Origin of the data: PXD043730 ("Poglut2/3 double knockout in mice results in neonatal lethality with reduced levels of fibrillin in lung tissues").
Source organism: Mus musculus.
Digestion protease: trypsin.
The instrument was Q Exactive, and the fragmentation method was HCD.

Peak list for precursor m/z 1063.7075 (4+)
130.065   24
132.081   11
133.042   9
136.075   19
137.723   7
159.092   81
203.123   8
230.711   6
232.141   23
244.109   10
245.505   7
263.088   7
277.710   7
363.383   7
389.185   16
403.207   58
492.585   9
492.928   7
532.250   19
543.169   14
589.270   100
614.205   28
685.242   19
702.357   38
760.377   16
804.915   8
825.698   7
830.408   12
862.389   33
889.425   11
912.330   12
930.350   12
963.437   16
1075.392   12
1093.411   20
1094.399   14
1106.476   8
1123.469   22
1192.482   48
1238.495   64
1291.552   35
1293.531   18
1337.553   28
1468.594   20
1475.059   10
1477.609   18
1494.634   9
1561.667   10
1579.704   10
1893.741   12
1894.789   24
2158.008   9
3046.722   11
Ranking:
  C(+39.99)FDHAAGTSYVVGETWEKPYQGWMMVDC(+57.02)TC(+57.02)LGEGNGR	0.70
  other	0.30
Observed mass: 4250.801 Da
Identified fragments:
133.042 → C(cam) immonium
136.075 → Y immonium
159.092 → W immonium
232.141 → y(2)
244.109 → int(GW)
263.088 → a(2)
389.185 → int(PYQ)
403.207 → y(4)
532.250 → y(5)
543.169 → b(4)
589.270 → y(6)
614.205 → b(5)
685.242 → b(6)
702.357 → y(7)
862.389 → y(8)
912.330 → b(9)-H2O
930.350 → b(9)
963.437 → y(9)
1075.392 → b(10)-H2O
1093.411 → b(10)
1123.469 → y(10)
1192.482 → b(11)
1238.495 → y(11)
1291.552 → b(12)
1337.553 → y(12)
1468.594 → y(13)
1477.609 → b(14)